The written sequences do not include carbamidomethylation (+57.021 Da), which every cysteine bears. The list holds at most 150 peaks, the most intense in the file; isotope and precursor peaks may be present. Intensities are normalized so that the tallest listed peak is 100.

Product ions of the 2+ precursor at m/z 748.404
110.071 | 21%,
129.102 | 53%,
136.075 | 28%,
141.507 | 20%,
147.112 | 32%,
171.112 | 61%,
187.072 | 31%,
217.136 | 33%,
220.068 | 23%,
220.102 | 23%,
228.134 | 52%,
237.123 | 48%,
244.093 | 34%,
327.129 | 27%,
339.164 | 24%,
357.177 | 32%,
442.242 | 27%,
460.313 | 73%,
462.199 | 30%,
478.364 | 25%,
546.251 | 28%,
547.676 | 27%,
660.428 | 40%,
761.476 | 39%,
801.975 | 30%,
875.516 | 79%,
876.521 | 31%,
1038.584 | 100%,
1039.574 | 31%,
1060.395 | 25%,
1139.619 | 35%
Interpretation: LGGETYNTTVTLVK
Confidence: 99%
Chemical formula: C66H110N16O23
Bonds covered: 9 of 13
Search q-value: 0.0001
Protein match: Glycogen debranching enzyme (AGL, A0A671UFB2)
Position in protein: 1479-1492
Measured neutral mass: 1494.793 Da
Ion assignments: y1 147.112, y4 460.313, y6 660.428, y7 761.476, y8 875.516, y9 1038.584, y10 1139.619, b2 171.112, b3 228.134, b4 357.177, y1-H2O 129.102, b4-H2O 339.164, int. GE 187.072, int. GGE 244.093, immonium Y 136.075, y8 M+1 876.521

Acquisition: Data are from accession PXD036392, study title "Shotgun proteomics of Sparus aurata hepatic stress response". Biological source: Sparus aurata. Sample details: material: liver; trial: net handling; time: 45 days. Digest: trypsin. Acquired on Q Exactive.